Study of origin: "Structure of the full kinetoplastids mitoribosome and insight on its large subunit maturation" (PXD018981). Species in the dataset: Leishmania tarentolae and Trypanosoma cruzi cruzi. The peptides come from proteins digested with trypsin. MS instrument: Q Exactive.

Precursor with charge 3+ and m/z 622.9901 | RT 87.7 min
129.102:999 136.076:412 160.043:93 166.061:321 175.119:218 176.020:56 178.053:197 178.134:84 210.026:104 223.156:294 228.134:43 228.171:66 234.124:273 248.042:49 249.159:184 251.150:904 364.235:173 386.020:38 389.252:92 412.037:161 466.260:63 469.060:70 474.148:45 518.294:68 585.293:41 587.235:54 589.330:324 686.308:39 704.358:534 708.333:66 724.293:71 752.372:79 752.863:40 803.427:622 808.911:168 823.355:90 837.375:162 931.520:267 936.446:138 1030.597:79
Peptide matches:
1) LHLNDDEVKVDAETLR, 99%
Mods: none
Calculated monoisotopic mass: 1865.9483 Da
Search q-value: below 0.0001
Protein match: Uncharacterized protein (LtaPh_2719700, A0A640KKQ5)
Protein positions: 631-646
Observed mass: 1865.948 Da
Annotation: 251.150 b(2); 803.427 y(7); 704.358 y(6); 589.330 y(5); 223.156 a(2); 931.520 y(8); 175.119 y(1); 364.235 b(3); 808.911 y(14)(2+); 837.375 b(7); 936.446 b(8); 389.252 y(3); 752.372 y(13)(2+); 1030.597 y(9); 518.294 y(4); 228.171 internal-VK; 708.333 b(6); 466.260 y(8)(2+); 474.148 internal-NDDE; 228.134 internal-LN; 585.293 y(15)(3+)